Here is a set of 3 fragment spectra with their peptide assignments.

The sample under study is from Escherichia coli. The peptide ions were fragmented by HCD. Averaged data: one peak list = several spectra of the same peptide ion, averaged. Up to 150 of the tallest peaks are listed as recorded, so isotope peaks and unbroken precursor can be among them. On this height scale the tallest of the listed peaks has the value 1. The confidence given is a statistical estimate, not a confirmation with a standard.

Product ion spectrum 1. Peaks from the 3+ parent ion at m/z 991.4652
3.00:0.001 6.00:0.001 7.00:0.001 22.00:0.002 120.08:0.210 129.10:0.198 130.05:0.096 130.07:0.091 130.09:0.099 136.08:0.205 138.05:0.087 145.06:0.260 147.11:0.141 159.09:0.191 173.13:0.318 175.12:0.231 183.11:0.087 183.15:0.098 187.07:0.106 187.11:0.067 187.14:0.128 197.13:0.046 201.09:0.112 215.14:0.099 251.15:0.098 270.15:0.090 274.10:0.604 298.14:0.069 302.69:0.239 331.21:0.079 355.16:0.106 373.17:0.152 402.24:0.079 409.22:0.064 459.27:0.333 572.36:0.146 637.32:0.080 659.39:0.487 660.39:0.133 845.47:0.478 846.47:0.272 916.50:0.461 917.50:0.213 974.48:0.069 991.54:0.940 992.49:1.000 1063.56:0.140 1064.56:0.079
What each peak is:
y1+ +R 175.12
y3+ +GV 331.21
y4+ +A 402.24
y5+ +G 459.27
y6+ +I 572.36
y7+ +S 659.39
y8+ +W 845.47
y9+ +A 916.50
y10+ +F 1063.56
b2+ +SG 145.06
b3+ +E 274.10
b4+ +V 373.17
y12-H2O++ 637.32
b4-H2O+ 355.16
int GE 187.07
int VS 187.11
int LH 251.15
int SALH 409.22
immonium F 120.08
immonium Y 136.08
immonium W 159.09
y7+ iso1 660.39
y8+ iso1 846.47
y9+ iso1 917.50
y10+ iso1 1064.56
Possible sequences:
- SGEVSDISALHYSGYDNNFAWSIGAGVR [fairly confident]
Monoisotopic mass: 2971.3737 Da
Residues whose order the peaks leave open: S1-G2, S5-N18, G26-V27

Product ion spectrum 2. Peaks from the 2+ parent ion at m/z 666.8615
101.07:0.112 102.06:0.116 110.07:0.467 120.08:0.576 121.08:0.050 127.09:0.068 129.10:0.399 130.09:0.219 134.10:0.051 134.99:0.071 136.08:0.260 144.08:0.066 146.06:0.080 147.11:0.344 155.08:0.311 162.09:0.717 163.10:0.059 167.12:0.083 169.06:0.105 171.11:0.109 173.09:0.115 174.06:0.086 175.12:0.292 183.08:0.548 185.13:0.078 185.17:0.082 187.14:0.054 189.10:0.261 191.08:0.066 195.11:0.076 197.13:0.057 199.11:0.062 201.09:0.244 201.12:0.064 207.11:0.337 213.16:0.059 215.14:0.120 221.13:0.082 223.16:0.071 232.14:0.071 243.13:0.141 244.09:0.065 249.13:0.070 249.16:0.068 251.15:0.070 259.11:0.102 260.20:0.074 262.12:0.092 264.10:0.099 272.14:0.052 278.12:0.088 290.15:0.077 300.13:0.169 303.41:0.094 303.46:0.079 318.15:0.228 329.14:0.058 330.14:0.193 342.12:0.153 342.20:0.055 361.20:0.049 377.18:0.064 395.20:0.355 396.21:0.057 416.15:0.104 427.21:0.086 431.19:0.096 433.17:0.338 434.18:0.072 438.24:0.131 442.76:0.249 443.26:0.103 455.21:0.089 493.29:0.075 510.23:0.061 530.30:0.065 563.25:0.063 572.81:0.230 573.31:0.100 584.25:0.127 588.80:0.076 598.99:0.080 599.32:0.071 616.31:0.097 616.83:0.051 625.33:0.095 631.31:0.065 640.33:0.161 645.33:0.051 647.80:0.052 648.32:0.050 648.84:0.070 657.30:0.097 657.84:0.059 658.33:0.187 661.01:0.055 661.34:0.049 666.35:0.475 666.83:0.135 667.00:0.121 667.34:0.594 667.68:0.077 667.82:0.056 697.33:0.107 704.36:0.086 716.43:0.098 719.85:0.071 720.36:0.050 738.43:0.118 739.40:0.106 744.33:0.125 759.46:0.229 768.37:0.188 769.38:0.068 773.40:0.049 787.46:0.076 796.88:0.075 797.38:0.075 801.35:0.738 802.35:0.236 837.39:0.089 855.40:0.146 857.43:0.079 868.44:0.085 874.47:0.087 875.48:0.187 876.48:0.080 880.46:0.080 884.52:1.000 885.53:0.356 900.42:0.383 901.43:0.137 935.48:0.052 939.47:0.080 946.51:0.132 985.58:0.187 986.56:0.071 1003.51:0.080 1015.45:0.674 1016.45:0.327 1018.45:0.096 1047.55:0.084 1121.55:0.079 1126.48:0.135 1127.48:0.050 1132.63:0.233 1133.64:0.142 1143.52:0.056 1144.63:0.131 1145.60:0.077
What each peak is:
y1+ +R 175.12
y6+ 716.43
y7+ +A 787.46
y8+ +P 884.52
y8++ 442.76
y9+ +T 985.58
y9++ 493.29
y10+ +F 1132.63
b2+ +(ac)-SA 201.09
b2-H2O+ 183.08
b3-H2O+ 330.14
b4-H2O+ 431.19
a1+ 102.06
a2+ 173.09
int EVL 342.20
immonium F 120.08
immonium F iso1 121.08
y8++ iso1 443.26
y8+ iso1 885.53
y10+ iso1 1133.64
Possible sequences:
- (ac)-SAFTPASEVLLR [confident]
Monoisotopic mass: 1331.7085 Da
Residues whose order the peaks leave open: S1-A2, S7-L11

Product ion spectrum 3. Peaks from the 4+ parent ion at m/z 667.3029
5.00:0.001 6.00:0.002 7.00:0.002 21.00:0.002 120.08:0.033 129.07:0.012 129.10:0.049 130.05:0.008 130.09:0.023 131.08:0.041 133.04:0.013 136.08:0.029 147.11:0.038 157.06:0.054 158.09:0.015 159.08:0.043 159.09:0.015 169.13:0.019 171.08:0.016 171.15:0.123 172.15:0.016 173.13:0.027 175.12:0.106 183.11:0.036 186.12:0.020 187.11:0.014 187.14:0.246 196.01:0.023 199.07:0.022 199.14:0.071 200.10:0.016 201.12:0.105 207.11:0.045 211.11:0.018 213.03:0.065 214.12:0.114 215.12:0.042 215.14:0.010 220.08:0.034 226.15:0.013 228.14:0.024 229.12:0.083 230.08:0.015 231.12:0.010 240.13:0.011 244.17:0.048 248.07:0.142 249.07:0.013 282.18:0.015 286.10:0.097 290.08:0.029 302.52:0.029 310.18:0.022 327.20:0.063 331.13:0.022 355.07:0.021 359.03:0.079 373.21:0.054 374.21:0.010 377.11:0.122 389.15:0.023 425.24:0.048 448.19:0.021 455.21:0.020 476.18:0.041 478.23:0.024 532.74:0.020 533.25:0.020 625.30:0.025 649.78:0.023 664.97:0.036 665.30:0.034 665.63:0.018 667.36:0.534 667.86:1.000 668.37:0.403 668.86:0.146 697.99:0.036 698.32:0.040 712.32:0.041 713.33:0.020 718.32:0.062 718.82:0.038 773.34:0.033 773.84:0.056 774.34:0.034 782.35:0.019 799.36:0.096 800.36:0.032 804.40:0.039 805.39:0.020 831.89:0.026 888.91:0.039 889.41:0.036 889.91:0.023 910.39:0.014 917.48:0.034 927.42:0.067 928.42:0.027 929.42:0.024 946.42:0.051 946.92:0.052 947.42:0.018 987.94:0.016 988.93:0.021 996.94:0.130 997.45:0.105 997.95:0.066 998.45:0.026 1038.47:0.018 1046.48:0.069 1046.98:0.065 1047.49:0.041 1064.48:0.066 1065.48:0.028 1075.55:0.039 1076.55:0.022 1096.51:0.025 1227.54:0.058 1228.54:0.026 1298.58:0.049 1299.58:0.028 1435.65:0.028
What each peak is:
y1+ +R 175.12
y4+ +SSE 478.23
y5+ +F 625.30
y6+ +S 712.32
y7+ +S 799.36
y8+ +Q 927.42
y9+ +H 1064.48
y9++ 532.74
y10+ +Y 1227.54
y11+ +A 1298.58
y12+ +H 1435.65
y12++ 718.32
y13++ +Q 782.35
y14++ +V 831.89
y15++ +N 888.91
y16++ +D 946.42
y17++ +T 996.94
y17+++ 664.97
y18++ +V 1046.48
y18+++ 697.99
b2+ +SC(cam) 248.07
b3+ +E 377.11
b4+ +V 476.18
y1-NH3+ 158.09
y8-NH3+ 910.39
y8-H2O++ 455.21
y13-H2O++ 773.34
y13-NH3++ 773.84
y17-H2O++ 987.94
a2+ 220.08
a4+ 448.19
parent+++ 889.41
int VV-CO 171.15
int VT-CO 173.13
int VT-H2O 183.11
int NV-CO 186.12
int VV 199.14
int VT 201.12
int EV-H2O 211.11
int NV 214.12
int VQ 228.14
int EV 229.12
int DN 230.08
int C(cam)E 290.08
int TDN 331.13
int C(cam)EV 389.15
immonium F 120.08
immonium C(cam) 133.04
immonium Y 136.08
int VV-CO iso1 172.15
int NV iso1 215.12
b2+ iso1 249.07
y9++ iso1 533.25
y17+++ iso1 665.30
y17+++ iso2 665.63
y18+++ iso1 698.32
y6+ iso1 713.33
y12++ iso1 718.82
y13-NH3++ iso1 774.34
y7+ iso1 800.36
y8+ iso1 928.42
y8+ iso2 929.42
y16++ iso1 946.92
y16++ iso2 947.42
y17++ iso1 997.45
y17++ iso2 997.95
y17++ iso3 998.45
y18++ iso1 1046.98
y18++ iso2 1047.49
y9+ iso1 1065.48
y10+ iso1 1228.54
y11+ iso1 1299.58
Possible sequences:
- SC(cam)EVVVTDNVQHAYHQSSFSSER [confident]
Monoisotopic mass: 2665.1827 Da
Residues whose order the peaks leave open: S1-C2, S20-E22